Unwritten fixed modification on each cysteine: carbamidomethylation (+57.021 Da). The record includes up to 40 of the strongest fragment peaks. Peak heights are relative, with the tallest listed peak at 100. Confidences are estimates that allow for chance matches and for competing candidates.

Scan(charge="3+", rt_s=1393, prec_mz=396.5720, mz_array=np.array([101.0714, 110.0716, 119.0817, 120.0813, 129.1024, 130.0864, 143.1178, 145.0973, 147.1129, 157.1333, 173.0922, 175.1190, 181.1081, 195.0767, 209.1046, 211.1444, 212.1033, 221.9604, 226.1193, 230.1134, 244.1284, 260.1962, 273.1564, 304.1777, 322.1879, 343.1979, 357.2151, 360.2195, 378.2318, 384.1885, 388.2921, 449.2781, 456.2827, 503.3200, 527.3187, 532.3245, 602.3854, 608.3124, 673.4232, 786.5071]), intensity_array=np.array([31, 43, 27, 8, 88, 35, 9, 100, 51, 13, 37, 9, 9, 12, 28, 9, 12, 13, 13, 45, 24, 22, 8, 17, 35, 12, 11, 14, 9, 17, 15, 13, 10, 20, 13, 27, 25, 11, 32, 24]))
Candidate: TATQLAVN[+0.9840]KIK
ID confidence: high
Alternative assignments: n/a
Molecular formula: C52H94N14O17
Monoisotopic mass: 1186.6921 Da
Matched intensity: 66%
Cleavages seen: 8 of 10
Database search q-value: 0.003
Source protein: T-complex protein 1 subunit eta (CCT7, Q99832)
Neutral mass: 1186.694 Da
Order not shown by the fragments: T1-A2, T3-Q4
Identified fragments: Imm-Q at 101.0714 | y1-H2O at 129.1024 | y1-NH3 at 130.0864 | a2 at 145.0973 | y1 at 147.1129 | b2 at 173.0922 | int. TQ-H2O at 212.1033 | int. TQ at 230.1134 | int. N[+0.9840]K at 244.1284 | y2 at 260.1962 | int. TQL at 343.1979 | int. N[+0.9840]KI at 357.2151 | b4-H2O at 384.1885 | y3 at 388.2921 | y8-NH3(2+) at 449.2781 | int. VN[+0.9840]KI at 456.2827 | y4 at 503.3200 | y5 at 602.3854 | y6 at 673.4232 | y7 at 786.5071

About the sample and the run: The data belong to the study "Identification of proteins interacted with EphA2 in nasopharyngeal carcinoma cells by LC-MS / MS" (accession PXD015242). The origin of the sample is Homo sapiens. The study sought proteins that interact with the receptor tyrosine kinase EphA2 in nasopharyngeal carcinoma cells. EphA2 complexes were co-immunoprecipitated from 5-8F cell lysates, resolved by SDS-PAGE, and the whole lane was cut into bands of different molecular weight; each band was analysed by LC-MS/MS in three replicates. The sample: strain: 5-8F nasopharyngeal carcinoma cell line; material: cell lysate; health: nasopharyngeal carcinoma; extract: anti-EphA2 co-immunoprecipitate, SDS-PAGE in-gel tryptic digest. Digestion: trypsin. These are HCD spectra acquired on Q Exactive.